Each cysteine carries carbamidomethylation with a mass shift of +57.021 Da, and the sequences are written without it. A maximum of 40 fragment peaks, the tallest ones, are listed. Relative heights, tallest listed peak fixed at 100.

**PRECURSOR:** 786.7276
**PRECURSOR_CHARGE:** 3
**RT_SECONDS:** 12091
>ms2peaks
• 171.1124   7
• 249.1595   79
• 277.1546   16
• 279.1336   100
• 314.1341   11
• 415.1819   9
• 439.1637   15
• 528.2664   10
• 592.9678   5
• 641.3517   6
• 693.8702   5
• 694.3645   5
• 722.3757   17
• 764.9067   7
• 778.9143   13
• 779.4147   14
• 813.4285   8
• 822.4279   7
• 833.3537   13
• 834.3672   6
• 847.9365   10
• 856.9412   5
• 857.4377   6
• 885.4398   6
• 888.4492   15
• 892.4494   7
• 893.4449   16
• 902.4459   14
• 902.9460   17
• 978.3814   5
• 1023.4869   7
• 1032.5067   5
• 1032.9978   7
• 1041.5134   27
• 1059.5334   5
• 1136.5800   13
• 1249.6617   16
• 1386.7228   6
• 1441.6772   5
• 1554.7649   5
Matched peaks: 171.1124 is internal GL; 249.1595 is a2; 277.1546 is b2; 279.1336 is y2; 314.1341 is internal PTD; 415.1819 is internal PTDT; 439.1637 is y3; 528.2664 is internal PTDTL; 641.3517 is internal PTDTLL; 833.3537 is y7; 1032.5067 is y18-H2O 2+; 1032.9978 is y18-NH3 2+; 1041.5134 is y18 2+; 1059.5334 is y9; 1441.6772 is y12; 1554.7649 is y13
Proposed peptide: YLPTDTLLNHMLIHGLSCPY
Confidence: probable
Modifications: only the fixed ones | Calculated monoisotopic mass: 2357.1548 Da | Precursor mass error: +2.6 ppm | Protein: Activity-dependent neuroprotector homeobox protein (ADNP, Q9H2P0) | Residues: 497-516 | Protein's organism: Homo sapiens | Stretches of unproven order: Y1-L2, P3-L7, N9-M11, H14-S17, P19-Y20

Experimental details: Sampled organism(s): Homo sapiens. Nuclear extracts pulled down with allele-specific DNA baits, dimethyl labelled or label-free, digested; nanoLC-MS/MS on Q Exactive. Nuclear proteome by FASP and strong anion exchange fractionation, 4 h gradient. Conditions of this sample: strain: LoVo. Fragmented using HCD.